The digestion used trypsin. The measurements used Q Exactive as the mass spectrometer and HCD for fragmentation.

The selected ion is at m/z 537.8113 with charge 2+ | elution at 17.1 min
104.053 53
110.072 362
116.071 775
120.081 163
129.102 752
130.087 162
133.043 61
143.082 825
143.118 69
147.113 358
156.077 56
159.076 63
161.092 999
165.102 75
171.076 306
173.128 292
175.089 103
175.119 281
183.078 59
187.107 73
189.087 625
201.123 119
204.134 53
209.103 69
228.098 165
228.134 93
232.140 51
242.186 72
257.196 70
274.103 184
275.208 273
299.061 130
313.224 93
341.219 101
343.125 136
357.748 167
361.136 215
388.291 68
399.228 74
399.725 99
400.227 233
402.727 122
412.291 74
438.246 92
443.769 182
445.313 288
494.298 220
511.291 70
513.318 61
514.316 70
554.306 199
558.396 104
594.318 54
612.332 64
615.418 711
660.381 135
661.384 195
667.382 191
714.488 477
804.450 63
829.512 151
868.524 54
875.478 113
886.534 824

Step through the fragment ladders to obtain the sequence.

Precursor m/z = 537.8113, charge = 2+, neutral mass = 1073.608 Da.

We read the y series from the C-terminus, starting from water plus a proton (19.018):
y1 147.113: +128.095 = K
y2 275.208: +128.095 = K
y3 388.291: +113.083 = L/I
y4 445.313: +57.022 = G
y5 558.396: +113.083 = L/I
y6 615.418: +57.022 = G
y7 714.488: +99.070 = V
y8 829.512: +115.024 = D
y9 886.534: +57.022 = G
Between the last y ion and the whole peptide (MH+): 188.08 = possibly G + M, or S + T (order not shown)

Take a proton (1.007) as the start and read the b series from the N-terminus:
b2 189.087: +188.080 = possibly G + M, or S + T (order not shown)
b4 361.136: +172.049 = possibly D + G (order not shown)

Reading, N- to C-terminus: [188.080 Da]GDVGLGLKK (unresolved stretches are given as masses). Each L may be isoleucine.

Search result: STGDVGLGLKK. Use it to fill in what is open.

ST accounts for the 188.080 gap (calc. 188.080).
Whole peptide: calculated 1073.608 Da, measured 1073.608.

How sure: 99%
Explained peaks: a2 at 161.09, y9 at 886.53, y1-H2O at 129.10, y6 at 615.42, b2 at 189.09, y7 at 714.49, y1 at 147.11, b2-H2O at 171.08, y4 at 445.31, y2 at 275.21, y10++ at 494.30, b4 at 361.14, int. TGD at 274.10, y9++ at 443.77, y7++ at 357.75, b3-H2O at 228.10, y1-NH3 at 130.09, y8 at 829.51, b4-H2O at 343.13, y5 at 558.40, int. GLGL at 341.22, int. GLG at 228.13, int. LGLK at 412.29, int. LK at 242.19, y2-H2O at 257.20, y3 at 388.29, int. TG at 159.08, y9-H2O at 868.52